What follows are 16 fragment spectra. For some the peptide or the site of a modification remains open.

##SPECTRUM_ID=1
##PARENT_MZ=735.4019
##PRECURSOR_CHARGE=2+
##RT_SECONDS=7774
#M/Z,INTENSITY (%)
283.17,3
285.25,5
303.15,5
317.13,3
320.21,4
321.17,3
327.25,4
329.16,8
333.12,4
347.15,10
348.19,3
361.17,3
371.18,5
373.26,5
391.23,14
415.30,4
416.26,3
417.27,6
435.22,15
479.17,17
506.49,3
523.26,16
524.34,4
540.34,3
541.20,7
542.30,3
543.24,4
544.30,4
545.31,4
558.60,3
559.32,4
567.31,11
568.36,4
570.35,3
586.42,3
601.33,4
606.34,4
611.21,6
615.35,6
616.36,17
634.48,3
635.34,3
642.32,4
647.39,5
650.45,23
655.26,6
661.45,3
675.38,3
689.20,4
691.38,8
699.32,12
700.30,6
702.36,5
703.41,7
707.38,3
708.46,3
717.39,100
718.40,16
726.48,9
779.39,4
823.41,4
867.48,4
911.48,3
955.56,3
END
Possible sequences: no peptide assigned

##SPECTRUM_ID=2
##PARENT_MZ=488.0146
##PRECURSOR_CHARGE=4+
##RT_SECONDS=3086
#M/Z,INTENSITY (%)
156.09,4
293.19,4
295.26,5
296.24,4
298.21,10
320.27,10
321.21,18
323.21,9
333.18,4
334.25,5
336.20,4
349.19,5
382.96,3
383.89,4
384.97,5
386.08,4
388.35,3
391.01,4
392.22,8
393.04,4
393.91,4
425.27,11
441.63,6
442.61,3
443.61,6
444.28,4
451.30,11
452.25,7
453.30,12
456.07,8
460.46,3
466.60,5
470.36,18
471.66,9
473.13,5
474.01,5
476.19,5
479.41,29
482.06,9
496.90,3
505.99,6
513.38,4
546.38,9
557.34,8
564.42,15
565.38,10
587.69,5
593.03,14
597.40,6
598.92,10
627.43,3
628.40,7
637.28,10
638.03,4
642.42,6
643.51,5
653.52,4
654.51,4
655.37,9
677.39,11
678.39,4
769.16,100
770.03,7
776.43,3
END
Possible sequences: unidentified

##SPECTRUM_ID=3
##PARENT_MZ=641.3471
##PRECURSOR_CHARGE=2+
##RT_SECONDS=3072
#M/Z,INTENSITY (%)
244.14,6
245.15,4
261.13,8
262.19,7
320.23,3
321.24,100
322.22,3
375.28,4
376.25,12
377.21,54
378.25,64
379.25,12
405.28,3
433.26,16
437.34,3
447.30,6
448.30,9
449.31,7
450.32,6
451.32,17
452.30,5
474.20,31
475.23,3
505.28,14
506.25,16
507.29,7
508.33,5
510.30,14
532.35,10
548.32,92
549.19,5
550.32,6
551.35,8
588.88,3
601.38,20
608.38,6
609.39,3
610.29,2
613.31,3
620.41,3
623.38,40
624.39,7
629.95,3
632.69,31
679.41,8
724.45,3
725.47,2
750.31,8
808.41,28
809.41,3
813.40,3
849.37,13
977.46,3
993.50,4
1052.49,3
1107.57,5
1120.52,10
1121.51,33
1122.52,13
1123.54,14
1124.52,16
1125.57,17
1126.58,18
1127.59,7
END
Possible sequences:
1. (+304.21)-QVFEGQNR (confidence 75%)
Peak assignments:
mz,ion
632.69,precursor-H2O++
474.20,y4
808.41,b4
433.26,b1
849.37,y7
532.35,b2
750.31,y6
679.41,b3
1107.57,b7
993.50,b6
475.23,y4 13C
809.41,b4 13C
405.28,a1

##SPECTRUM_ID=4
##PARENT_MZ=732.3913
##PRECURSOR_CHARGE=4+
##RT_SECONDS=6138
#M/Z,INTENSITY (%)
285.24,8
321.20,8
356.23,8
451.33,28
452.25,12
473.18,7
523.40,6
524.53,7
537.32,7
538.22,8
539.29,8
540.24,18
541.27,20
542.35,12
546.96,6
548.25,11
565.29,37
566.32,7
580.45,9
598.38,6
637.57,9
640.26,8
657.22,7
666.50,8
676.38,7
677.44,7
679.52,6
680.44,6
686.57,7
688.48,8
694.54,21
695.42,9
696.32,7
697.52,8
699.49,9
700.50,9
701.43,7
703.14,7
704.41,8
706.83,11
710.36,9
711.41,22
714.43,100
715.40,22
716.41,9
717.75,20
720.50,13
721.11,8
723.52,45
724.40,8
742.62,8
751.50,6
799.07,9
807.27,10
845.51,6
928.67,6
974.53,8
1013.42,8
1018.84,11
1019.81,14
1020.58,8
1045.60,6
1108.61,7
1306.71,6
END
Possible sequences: unassigned

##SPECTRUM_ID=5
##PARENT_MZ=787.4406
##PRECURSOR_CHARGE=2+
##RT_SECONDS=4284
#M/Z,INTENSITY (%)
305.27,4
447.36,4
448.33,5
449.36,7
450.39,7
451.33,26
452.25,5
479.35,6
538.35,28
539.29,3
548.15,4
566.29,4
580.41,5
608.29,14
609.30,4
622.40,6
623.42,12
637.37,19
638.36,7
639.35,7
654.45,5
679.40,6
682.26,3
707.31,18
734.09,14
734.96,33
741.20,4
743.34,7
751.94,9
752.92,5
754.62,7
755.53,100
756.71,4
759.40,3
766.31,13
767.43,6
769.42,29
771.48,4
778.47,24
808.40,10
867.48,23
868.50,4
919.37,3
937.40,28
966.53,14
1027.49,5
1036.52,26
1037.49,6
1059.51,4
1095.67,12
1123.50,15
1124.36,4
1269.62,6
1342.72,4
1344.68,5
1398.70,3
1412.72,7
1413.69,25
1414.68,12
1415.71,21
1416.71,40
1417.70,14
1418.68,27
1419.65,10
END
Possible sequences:
1. (+304.21)-SM(+15.99)VEQLDK(+304.21) (confidence 80%)
Peak assignments:
mz,ion
451.33,y1
778.47,precursor-H2O++
867.48,a5
1123.50,b7
679.40,y3
452.25,y1 13C
1124.36,b7 13C
566.29,y2

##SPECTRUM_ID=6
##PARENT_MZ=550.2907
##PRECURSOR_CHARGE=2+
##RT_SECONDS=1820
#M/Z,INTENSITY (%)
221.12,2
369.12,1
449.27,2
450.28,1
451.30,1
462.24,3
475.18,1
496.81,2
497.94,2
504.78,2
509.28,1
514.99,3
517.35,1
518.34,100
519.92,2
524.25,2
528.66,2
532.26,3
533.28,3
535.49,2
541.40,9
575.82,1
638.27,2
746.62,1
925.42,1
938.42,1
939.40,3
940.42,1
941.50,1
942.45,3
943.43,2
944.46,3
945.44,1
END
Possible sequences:
1. (+304.21)-M(+15.99)GESSLR (confidence 45%)
Peak assignments:
mz,ion
541.40,precursor-H2O++
462.24,y4
638.27,b3

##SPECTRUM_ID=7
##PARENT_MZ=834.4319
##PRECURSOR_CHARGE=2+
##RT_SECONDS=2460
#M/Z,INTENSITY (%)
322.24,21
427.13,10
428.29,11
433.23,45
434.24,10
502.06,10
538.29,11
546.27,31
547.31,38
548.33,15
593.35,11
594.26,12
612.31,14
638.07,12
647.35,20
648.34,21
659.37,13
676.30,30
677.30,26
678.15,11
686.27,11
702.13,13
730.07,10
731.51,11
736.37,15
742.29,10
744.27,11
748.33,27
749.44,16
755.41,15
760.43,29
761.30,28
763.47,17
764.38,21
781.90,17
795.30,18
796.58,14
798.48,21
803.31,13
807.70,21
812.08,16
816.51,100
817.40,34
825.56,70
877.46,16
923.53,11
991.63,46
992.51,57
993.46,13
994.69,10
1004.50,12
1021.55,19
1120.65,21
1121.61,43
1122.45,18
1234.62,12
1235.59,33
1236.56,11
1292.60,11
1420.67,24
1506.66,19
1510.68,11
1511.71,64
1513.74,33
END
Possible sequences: unknown

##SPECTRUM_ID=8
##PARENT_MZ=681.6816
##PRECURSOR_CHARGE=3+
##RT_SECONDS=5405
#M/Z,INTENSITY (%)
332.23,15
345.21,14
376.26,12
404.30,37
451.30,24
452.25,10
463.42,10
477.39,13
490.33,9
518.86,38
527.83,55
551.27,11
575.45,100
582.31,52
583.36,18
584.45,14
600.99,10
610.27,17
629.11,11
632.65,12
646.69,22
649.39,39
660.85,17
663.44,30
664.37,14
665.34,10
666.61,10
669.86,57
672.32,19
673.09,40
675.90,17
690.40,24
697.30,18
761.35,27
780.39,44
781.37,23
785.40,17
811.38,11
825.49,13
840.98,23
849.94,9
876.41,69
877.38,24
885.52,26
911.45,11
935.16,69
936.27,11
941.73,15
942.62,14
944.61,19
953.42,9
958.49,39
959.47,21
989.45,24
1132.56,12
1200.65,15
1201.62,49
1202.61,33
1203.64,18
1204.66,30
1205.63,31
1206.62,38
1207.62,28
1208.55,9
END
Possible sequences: no peptide assigned

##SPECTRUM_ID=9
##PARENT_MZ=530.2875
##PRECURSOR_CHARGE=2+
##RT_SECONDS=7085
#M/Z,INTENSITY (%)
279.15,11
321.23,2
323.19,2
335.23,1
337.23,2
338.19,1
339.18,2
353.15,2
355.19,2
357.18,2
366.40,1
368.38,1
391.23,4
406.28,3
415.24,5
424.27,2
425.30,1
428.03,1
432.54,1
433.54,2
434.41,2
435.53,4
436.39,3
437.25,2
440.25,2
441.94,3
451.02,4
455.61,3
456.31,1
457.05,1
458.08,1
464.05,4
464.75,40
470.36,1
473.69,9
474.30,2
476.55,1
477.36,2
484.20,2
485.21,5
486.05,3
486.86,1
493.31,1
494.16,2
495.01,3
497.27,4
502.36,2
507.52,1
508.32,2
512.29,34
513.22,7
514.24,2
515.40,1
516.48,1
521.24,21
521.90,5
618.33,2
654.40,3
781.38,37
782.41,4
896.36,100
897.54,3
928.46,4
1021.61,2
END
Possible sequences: none found

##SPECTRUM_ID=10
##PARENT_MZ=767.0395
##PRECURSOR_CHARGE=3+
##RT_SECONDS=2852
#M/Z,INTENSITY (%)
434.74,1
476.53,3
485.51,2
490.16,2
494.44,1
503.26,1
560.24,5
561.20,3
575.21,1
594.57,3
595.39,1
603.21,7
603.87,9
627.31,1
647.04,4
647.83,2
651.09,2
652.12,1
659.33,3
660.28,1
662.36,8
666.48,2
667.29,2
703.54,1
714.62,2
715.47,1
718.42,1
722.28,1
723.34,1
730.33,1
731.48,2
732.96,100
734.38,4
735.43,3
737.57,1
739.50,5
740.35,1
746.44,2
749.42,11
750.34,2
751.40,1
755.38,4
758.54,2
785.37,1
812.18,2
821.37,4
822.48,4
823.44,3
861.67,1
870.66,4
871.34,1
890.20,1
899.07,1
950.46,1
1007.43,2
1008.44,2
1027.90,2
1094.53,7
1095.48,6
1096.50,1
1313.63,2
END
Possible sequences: unassigned

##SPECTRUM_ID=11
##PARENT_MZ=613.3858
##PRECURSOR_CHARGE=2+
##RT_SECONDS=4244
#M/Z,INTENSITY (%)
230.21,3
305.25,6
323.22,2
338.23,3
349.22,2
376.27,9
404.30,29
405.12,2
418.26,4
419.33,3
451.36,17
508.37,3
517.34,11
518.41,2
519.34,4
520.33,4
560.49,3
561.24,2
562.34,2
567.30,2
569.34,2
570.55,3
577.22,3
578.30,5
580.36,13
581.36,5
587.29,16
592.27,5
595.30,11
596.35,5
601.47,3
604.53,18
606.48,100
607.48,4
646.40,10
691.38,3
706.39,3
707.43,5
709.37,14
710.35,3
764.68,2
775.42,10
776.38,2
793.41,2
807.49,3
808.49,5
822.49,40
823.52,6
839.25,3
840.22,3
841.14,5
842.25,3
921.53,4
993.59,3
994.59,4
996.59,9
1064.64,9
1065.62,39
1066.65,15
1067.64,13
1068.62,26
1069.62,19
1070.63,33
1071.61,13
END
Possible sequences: unknown

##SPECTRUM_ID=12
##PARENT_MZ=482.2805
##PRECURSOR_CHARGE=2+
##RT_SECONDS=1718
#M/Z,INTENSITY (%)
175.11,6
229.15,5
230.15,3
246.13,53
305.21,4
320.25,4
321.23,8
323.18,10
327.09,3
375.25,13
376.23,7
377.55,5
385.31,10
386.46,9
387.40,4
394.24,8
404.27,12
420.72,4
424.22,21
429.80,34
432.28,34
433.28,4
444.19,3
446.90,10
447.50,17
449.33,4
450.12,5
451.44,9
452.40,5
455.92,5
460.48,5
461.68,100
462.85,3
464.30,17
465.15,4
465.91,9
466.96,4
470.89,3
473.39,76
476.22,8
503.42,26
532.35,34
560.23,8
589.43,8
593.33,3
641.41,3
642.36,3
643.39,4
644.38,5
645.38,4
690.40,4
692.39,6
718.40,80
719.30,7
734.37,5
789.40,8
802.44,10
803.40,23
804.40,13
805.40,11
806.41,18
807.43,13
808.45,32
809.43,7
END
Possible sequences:
1. (+304.21)-AAAAEAR (confidence 50%)
Peak assignments:
mz,ion
718.40,b5
473.39,precursor-H2O++
246.13,y2
447.50,b2
375.25,y3
789.40,b6
589.43,b4
719.30,b5 13C
175.11,y1
229.15,y2-NH3

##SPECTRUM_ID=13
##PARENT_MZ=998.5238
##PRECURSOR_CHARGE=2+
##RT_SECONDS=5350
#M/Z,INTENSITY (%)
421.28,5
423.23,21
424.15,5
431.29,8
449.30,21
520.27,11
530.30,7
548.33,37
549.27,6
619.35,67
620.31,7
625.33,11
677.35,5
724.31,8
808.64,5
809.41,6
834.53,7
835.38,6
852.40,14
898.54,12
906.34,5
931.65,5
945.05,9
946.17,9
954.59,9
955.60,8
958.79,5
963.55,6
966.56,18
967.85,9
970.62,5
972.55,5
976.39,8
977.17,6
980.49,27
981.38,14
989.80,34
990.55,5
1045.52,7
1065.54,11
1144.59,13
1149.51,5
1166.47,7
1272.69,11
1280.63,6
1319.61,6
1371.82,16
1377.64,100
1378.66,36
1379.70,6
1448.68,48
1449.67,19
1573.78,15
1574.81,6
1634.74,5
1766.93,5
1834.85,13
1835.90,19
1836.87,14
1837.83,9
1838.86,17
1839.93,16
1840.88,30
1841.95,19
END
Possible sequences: unassigned

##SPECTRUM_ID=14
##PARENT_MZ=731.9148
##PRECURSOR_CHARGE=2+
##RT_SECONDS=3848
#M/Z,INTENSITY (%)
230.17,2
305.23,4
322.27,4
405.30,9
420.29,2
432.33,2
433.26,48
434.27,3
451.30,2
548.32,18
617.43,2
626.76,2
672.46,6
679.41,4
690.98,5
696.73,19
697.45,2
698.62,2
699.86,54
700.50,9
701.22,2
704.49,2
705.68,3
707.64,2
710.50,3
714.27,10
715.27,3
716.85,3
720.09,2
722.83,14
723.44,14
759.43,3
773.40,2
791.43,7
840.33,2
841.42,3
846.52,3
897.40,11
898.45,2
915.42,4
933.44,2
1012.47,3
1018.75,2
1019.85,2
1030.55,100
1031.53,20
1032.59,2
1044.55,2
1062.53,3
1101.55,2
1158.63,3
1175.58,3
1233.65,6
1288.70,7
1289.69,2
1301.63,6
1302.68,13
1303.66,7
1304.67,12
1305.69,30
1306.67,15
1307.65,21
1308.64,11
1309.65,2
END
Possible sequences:
1. (+304.21)-QPSSSPSSIIR (confidence 95%)
Theoretical neutral mass: 1461.8112 Da
Error: +2.6 ppm
Matched intensity: 43%
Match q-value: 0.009
Protein match: Protein FAM117B (FAM117B, Q6P1L5)
Peak assignments:
mz,ion
1030.55,y10
433.26,b1
1031.53,y10 13C
722.83,precursor-H2O++
405.30,a1
1288.70,b10
791.43,b5
672.46,y6
915.42,y9-H2O
1175.58,b9
1012.47,y10-H2O
434.27,b1 13C
759.43,y7
1158.63,b9-NH3
1062.53,b8
846.52,y8
704.49,b4
1044.55,b8-H2O
617.43,b3
933.44,y9
1289.69,b10 13C
773.40,b5-H2O

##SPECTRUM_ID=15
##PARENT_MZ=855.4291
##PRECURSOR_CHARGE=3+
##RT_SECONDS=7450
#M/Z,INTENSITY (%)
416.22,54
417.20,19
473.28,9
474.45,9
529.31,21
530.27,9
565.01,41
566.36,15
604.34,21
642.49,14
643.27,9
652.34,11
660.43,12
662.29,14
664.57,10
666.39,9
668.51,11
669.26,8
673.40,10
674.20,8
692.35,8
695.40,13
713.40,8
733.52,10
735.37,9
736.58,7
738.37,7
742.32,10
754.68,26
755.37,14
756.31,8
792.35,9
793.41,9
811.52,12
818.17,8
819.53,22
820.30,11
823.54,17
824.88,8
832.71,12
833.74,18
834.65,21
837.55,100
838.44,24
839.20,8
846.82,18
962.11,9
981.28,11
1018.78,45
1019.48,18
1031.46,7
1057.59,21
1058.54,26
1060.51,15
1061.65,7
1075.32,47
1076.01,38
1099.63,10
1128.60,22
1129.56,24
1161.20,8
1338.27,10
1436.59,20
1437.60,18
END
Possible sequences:
1. (+304.21)-GLEMDPIDC(+57.02)TPPEYILPGSR (confidence 90%)
Theoretical neutral mass: 2563.2623 Da
Error: +1.2 ppm
Matched intensity: 37%
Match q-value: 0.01
Protein match: Clustered mitochondria protein homolog (CLUH, O75153)
Peak assignments:
mz,ion
416.22,y4
1075.32,b16++
1018.78,b15++
565.01,y10++
1128.60,y10
604.34,b3
529.31,y5
1436.59,b10
417.20,y4 13C
1437.60,b10 13C
1060.51,b7
642.49,y6
695.40,y12++
981.28,y17++
735.37,b4
530.27,y5 13C
962.11,b14++
1061.65,b7 13C
1031.46,y9

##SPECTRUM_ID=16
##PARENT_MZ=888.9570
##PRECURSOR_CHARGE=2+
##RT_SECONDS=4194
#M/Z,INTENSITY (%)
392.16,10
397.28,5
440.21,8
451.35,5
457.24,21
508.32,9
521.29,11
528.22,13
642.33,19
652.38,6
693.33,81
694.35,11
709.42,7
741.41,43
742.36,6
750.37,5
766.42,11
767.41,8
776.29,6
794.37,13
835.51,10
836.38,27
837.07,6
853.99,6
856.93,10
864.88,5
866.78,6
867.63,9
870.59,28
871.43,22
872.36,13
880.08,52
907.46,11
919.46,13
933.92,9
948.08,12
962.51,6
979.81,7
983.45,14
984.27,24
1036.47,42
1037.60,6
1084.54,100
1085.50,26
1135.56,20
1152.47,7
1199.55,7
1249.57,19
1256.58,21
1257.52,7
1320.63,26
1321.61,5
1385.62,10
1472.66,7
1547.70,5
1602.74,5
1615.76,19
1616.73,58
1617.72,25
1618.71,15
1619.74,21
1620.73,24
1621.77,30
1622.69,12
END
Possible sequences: none found

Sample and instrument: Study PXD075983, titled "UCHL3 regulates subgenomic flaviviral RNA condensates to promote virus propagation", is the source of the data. The sample analysed here came from Homo sapiens. Biotin-labelled proteins captured on streptavidin magnetic beads, eluted by boiling, digested, TMT labelled, peptides fractionated; LC-MS/MS on Q Exactive Orbitrap. Conditions of this sample: strain: HEK293; material: streptavidin pulldown of cell lysate; extract: biotinylated proteins (BASU proximity labelling, streptavidin enrichment); mixed conditions: ZIKV sfRNA-BoxB or control RNA motif, Zika virus or mock infection. Peptides were produced with trypsin as the protease. Spectra were recorded on Q Exactive HF using CID fragmentation. MS2 resolution: low (0.5 m/z tolerance).